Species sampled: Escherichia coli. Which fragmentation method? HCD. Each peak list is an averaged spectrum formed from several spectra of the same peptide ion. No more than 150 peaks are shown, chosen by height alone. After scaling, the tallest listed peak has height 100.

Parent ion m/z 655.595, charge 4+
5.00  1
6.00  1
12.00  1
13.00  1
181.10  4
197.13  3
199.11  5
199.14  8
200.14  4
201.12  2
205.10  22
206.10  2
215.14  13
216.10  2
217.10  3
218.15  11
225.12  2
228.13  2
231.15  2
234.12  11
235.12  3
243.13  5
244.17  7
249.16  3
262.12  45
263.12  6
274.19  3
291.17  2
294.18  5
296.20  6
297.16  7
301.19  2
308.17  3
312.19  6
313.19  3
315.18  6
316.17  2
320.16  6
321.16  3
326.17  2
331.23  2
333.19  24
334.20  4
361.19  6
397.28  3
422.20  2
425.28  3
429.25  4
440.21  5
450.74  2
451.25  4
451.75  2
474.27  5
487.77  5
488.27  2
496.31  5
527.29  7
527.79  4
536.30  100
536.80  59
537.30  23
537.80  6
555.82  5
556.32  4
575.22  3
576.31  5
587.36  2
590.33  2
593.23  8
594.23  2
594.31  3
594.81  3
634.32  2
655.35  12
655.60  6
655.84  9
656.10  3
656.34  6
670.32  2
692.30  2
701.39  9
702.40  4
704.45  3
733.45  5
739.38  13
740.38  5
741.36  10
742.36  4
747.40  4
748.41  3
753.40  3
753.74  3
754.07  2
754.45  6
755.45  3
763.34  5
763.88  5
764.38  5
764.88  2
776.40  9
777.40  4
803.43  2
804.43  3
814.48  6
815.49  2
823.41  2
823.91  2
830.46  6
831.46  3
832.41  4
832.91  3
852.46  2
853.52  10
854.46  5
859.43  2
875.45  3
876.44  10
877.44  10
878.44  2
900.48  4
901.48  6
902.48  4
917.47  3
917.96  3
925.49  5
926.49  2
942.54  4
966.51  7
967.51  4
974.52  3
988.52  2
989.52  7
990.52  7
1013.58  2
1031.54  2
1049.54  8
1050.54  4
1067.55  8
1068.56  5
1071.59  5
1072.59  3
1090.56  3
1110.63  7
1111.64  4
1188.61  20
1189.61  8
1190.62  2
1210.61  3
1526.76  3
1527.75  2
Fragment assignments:
ion	m/z
b3	262.12
a4	333.19
b2	205.10
a3	234.12
y2	218.15
y8	776.40
parent++++ isotope	655.84
b4	361.19
parent++++	655.60
b3 isotope	263.12
a4 isotope	334.20
y2-H2O	200.14
y8 isotope	777.40
parent++++ 2nd isotope	656.10
y11++	594.31
y11++ isotope	594.81
b2 isotope	206.10
y2-NH3	201.12
y3	331.23
y6	590.33
Candidates, best first:
- GFGVPTLIAVHPENDPK[Propionamide]GEGMAIAK (0.90)
PTMs: propionamide on K17; Monoisotopic mass: 2618.3527 Da; Intensity explained: 19%; Protein match: Ketol-acid reductoisomerase (NADP(+)) (ilvC, P05793); Protein's organism: Escherichia coli; Residues the ladder does not order: G1-F2, P5-N14, D15-K17, G18-E19, G20-A22, A24-K25